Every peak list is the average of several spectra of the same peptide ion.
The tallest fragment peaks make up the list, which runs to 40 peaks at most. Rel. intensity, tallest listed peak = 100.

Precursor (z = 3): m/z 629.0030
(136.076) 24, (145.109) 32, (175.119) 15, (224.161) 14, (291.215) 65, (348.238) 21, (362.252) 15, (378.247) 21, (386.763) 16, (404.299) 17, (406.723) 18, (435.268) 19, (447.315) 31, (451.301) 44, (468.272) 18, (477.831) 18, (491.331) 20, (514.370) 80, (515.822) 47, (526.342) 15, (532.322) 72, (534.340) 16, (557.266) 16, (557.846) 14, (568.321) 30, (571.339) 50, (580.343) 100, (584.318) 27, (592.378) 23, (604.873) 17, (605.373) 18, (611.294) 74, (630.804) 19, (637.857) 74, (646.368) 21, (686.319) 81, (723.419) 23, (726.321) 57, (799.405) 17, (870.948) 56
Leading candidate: [+144.1021]-GFFDDEEK[+144.1021]DILIR
Match probability: 0.99
Modified residues: an iTRAQ 4-plex tag on the N-terminus and an iTRAQ 4-plex tag on K8
Explained intensity: 51%
Bond coverage: 7 of 12
Fragment annotation: 175.119 y1+, 514.370 y4+, 451.301 y6++, 515.822 y7++, 580.343 y8++, 637.857 y9++, 611.294 b4+, 726.321 b5+, 686.319 b9++, 799.405 b11++, 571.339 y8-H2O++, 468.272 a3+, 145.109 intact tag

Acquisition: Biological source: Plasmodium falciparum. The experiment used HCD for fragmentation.